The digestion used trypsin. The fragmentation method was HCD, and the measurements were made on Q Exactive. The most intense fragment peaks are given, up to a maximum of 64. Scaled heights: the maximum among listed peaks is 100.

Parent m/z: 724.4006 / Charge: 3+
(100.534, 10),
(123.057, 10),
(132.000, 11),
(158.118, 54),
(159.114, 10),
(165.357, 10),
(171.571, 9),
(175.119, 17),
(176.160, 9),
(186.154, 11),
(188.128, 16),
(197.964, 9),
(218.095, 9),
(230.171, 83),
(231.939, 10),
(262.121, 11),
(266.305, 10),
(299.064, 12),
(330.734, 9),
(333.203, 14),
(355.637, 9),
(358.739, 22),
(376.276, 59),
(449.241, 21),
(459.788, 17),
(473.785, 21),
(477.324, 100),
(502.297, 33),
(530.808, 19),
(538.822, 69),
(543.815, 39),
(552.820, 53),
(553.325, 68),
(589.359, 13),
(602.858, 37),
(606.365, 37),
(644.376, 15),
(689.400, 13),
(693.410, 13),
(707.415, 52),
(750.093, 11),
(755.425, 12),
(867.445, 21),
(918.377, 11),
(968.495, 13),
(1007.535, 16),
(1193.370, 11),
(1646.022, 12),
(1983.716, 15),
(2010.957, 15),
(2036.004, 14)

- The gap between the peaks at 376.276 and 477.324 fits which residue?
  That is a gap of 101.048, so it matches threonine (T) (residue mass 101.048).

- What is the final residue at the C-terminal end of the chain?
  Lysine (K)

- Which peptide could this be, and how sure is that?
  [+229.1629]-K[+229.1629]ETEGTVTC[+57.0215]TETK[+229.1629] - 99%

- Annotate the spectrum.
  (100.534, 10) unassigned,
(123.057, 10) unassigned,
(132.000, 11) unassigned,
(158.118, 54) unassigned,
(159.114, 10) unassigned,
(165.357, 10) unassigned,
(171.571, 9) unassigned,
(175.119, 17) unassigned,
(176.160, 9) unassigned,
(186.154, 11) unassigned,
(188.128, 16) unassigned,
(197.964, 9) unassigned,
(218.095, 9) unassigned,
(230.171, 83) intact tag,
(231.939, 10) unassigned,
(262.121, 11) unassigned,
(266.305, 10) unassigned,
(299.064, 12) unassigned,
(330.734, 9) unassigned,
(333.203, 14) unassigned,
(355.637, 9) unassigned,
(358.739, 22) b2++,
(376.276, 59) y1,
(449.241, 21) unassigned,
(459.788, 17) unassigned,
(473.785, 21) b4++,
(477.324, 100) y2,
(502.297, 33) b5++,
(530.808, 19) unassigned,
(538.822, 69) unassigned,
(543.815, 39) b6-H2O++,
(552.820, 53) b6++,
(553.325, 68) b6++ 13C,
(589.359, 13) unassigned,
(602.858, 37) unassigned,
(606.365, 37) y3,
(644.376, 15) unassigned,
(689.400, 13) y4-H2O,
(693.410, 13) unassigned,
(707.415, 52) y4,
(750.093, 11) unassigned,
(755.425, 12) unassigned,
(867.445, 21) y5,
(918.377, 11) unassigned,
(968.495, 13) y6,
(1007.535, 16) unassigned,
(1193.370, 11) unassigned,
(1646.022, 12) unassigned,
(1983.716, 15) unassigned,
(2010.957, 15) unassigned,
(2036.004, 14) unassigned

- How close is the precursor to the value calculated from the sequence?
  Error +1.8 ppm vs. calculated m/z 724.3993.

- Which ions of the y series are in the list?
  y1, y2, y3, y4, y5 and y6.

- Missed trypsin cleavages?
  1 found, after K1.